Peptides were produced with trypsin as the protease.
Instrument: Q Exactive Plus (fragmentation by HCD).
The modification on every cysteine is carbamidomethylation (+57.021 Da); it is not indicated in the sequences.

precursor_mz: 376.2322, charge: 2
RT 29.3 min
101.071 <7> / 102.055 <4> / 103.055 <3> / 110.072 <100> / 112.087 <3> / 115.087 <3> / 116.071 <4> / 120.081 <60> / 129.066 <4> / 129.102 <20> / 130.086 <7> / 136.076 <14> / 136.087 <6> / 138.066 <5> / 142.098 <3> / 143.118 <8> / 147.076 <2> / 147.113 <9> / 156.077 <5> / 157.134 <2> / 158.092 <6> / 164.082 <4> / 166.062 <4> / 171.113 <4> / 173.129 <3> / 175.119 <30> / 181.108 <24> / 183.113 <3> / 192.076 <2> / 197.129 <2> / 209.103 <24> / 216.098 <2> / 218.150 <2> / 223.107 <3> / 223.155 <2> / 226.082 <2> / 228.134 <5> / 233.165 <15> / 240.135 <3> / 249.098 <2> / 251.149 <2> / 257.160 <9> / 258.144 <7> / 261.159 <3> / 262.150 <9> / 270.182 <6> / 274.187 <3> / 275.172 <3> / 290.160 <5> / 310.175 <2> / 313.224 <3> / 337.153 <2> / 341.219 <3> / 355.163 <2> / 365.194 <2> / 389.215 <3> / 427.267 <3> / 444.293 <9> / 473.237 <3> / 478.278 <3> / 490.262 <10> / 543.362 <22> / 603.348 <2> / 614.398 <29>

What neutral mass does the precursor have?
The value is 750.450 Da, the product of (m/z − 1.00728) and 2.

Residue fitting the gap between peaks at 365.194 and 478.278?
Gap 113.084: leucine or isoleucine (L/I), residue mass 113.084.

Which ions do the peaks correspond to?
y1 +R 175.119
y2 +V 274.187
y4 +GL 444.293
y5 +V 543.362
y6 +A 614.398
b2 +HA 209.103
b4 +VG 365.194
b5 +L 478.278
y1-NH3 158.092
y2-NH3 257.160
y4-NH3 427.267
b3-H2O 290.160
a2 181.108
int. AV-CO 143.118
int. AV 171.113
int. AVG 228.134
int. VGL 270.182
int. AVGL 341.219
Imm-H 110.072
Imm-R-NH3 112.087

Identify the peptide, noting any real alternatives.
HAVGLVR
Chance of being right: 99%

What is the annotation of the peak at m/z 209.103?
The peak at m/z 209.103 belongs to b2, i.e. the first 2 residues (HA), charge 1+.

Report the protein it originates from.
Thiol protease aleurain-like (At3g45310, Q8RWQ9), residues 265 to 271 (shared; other genes: 6).

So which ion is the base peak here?
m/z 110.072 is assigned as Imm-H, that is, the immonium ion of histidine.

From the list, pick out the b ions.
b2, b4 and b5.